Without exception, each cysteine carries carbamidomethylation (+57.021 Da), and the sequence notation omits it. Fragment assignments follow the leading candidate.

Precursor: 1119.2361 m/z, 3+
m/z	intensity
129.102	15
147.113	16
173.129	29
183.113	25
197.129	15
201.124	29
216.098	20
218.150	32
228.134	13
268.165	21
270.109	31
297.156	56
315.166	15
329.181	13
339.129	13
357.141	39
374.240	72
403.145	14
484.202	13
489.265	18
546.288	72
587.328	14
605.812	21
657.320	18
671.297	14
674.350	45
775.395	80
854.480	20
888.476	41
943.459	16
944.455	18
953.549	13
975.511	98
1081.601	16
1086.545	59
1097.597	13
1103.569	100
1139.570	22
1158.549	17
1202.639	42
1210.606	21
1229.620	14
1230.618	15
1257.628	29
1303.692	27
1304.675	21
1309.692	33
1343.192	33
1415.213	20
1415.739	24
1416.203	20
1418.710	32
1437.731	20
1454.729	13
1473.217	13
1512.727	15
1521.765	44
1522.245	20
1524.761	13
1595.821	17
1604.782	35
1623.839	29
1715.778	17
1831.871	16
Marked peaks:
147.113: y1 +K
218.150: y2 +A
374.240: y4 +GV
489.265: y5 +D
546.288: y6 +G
674.350: y7 +Q
775.395: y8 +T
888.476: y9 +L
975.511: y10 +S
1103.569: y11 +Q
1202.639: y12 +V
1303.692: y13 +T
1418.710: y14 +D
1604.782: y16 +GE
1831.871: y18 +VQ
1343.192: y26²⁺
1415.213: y28²⁺ +GS
201.124: b2 +VT
315.166: b3 +N
671.297: b7
1158.549: b11
1257.628: b12 +V
1524.761: b15 +PVA
1623.839: b16 +V
129.102: y1-H2O
657.320: y7-NH3
1086.545: y11-NH3
1715.778: y17-NH3
943.459: y19-NH3²⁺
1512.727: y30-NH3²⁺
183.113: b2-H2O
297.156: b3-H2O
173.129: a2
1229.620: a12
197.129: internal-VP
216.098: internal-TN
228.134: internal-VQ
268.165: internal-PVA
270.109: internal-PDG
329.181: internal-TVQ
357.141: internal-PDGS
403.145: internal-GEDT
587.328: internal-PAYRV
1230.618: a12+i
Call: VTNPDGSPAYRVPVAVQGEDTVQSLTQGDGVAK (99%)
Mods: none
Species: Homo sapiens
Precursor neutral mass: 3354.686 Da
Order not shown by the fragments: V1-T2, P4-D5, G6-S7, P8-R11, P13-A15, G18-E19, G30-V31

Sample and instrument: The sample was obtained from Homo sapiens. Conditions of this sample: clinical group: histologically normal; time: adult; material: gallbladder; extract: basic reversed-phase peptide fractionation; method: basic reversed-phase fractionation, LTQ Orbitrap Elite; fraction: 10. Precursor fragmentation: HCD.